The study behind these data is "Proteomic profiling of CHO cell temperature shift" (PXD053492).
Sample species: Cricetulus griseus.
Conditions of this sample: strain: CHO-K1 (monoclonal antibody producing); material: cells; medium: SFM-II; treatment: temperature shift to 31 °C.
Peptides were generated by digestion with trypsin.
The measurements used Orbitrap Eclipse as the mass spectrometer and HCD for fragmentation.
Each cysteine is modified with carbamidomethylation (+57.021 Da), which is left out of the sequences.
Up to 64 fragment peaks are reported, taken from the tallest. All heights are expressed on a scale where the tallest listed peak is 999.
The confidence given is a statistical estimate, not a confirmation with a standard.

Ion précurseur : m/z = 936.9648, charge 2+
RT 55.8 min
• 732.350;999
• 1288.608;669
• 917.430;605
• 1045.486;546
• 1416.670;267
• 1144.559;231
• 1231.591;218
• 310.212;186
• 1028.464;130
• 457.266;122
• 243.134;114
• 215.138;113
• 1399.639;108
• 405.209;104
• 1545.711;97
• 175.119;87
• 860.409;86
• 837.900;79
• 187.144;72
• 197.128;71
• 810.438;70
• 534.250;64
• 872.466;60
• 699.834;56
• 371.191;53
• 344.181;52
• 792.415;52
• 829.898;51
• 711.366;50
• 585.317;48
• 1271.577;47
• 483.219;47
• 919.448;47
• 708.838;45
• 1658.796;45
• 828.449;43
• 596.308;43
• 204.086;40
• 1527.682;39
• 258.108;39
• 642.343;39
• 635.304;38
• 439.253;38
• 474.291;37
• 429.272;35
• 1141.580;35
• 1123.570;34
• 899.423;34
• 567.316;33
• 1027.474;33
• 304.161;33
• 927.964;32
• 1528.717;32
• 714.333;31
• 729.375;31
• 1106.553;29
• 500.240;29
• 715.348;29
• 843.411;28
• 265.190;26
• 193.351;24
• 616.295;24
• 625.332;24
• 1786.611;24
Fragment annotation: y1 175.119, a2 187.144, b2-18 197.128, b2 215.138, internal LE 243.134, internal EQ 258.108, y2 304.161, b3-18 310.212, internal TLE 344.181, internal LEQ 371.191, y3 405.209, a4 429.272, b4-18 439.253, b4 457.266, y4 534.250, b5-18 567.316, b5 585.317, y11^2 616.295, y5 635.304, b6 642.343, y13-18^2 699.834, y13^2 708.838, b7-18 711.366, y6-18 714.333, b7 729.375, y6 732.350, b8-18 810.438, b8 828.449, y15^2 829.898, y7 860.409, y8-18 899.423, y8 917.430, parent-18^2 927.964, y9-18 1027.474, y9-17 1028.464, y9 1045.486, b11-18 1123.570, b11 1141.580, y10 1144.559, y11 1231.591, y12-17 1271.577, y12 1288.608, y13-17 1399.639, y13 1416.670, y14 1545.711, y15 1658.796
Possible sequences:
1. LTLEQGSVQGQPTETER, 0.99
Modifications: none; Molecular formula: C77H129N23O31; Monoisotopic mass: 1871.9225 Da; Precursor error: -4.0 ppm; Matched intensity: 90%; Taxon: Cricetulus griseus